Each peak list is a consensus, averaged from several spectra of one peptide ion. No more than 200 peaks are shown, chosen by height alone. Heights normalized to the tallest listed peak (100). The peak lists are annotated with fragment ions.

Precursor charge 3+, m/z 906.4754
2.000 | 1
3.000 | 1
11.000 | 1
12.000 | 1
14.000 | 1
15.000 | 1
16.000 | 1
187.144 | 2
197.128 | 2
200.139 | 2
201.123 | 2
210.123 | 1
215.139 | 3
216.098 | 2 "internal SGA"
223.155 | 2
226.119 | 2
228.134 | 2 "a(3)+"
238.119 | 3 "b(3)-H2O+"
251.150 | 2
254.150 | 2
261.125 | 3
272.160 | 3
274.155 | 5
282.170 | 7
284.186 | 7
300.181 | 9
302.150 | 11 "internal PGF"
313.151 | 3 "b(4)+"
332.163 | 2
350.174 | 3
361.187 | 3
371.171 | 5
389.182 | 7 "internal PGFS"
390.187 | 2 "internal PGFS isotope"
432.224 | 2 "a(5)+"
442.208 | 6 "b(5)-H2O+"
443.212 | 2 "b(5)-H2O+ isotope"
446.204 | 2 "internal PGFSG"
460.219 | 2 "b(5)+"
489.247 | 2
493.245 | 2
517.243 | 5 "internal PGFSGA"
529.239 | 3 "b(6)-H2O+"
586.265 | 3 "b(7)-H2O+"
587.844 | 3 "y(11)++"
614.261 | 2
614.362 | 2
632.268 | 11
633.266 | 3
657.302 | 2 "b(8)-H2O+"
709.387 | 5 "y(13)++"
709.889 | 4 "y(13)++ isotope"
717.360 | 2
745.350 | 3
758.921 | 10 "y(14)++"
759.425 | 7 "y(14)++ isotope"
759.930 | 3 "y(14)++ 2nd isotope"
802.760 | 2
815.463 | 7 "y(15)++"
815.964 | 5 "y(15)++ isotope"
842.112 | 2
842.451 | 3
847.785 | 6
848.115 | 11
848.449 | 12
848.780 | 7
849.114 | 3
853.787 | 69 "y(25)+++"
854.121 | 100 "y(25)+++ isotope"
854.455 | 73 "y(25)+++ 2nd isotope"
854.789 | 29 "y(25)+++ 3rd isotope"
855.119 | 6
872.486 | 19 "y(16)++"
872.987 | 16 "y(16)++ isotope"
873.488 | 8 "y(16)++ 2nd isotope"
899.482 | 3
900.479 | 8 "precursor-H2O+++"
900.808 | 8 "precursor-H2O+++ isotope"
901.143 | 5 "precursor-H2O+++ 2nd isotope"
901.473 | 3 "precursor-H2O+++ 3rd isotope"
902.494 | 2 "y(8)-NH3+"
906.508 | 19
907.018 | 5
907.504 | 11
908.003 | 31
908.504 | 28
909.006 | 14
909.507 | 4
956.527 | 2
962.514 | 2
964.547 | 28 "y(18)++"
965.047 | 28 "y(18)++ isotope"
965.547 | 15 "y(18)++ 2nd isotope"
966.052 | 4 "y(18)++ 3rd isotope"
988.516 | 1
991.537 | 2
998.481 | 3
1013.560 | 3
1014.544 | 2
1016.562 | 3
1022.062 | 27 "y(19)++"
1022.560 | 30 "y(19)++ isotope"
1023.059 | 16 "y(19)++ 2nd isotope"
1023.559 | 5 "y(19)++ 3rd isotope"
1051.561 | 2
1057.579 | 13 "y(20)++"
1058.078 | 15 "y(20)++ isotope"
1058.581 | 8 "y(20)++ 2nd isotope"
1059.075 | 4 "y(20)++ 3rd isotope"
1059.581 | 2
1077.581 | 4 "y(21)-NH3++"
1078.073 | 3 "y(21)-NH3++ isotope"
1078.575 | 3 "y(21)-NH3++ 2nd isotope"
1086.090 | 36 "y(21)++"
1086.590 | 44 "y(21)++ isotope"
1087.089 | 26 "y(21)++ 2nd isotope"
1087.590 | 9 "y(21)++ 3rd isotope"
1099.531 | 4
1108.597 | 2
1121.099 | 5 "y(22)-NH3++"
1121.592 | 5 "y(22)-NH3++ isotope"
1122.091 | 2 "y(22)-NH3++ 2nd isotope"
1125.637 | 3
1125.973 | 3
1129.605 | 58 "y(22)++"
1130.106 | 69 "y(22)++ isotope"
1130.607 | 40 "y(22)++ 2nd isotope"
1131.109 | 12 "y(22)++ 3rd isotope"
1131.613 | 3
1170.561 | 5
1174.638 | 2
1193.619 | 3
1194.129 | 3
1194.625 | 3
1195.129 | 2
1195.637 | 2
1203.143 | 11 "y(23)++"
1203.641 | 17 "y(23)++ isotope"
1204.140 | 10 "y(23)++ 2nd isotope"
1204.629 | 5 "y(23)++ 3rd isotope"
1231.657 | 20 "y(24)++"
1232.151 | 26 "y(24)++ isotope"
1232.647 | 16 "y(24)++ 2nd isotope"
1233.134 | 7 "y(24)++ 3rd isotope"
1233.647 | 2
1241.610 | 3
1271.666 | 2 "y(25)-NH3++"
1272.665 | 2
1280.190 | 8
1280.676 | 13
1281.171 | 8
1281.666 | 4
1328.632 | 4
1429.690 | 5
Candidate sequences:
- GTPGFSGADLANLVNEAALFAARGNKR: firm, 99%
Molecular formula: C118H189N37O37
Explained intensity: 74%
Bonds covered: 13 of 26
Organism: Escherichia coli
Residues the ladder does not order: G1-T2, L10-A11, N15-E16, A17-R27

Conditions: Sample organism: Escherichia coli. Fragmented using HCD.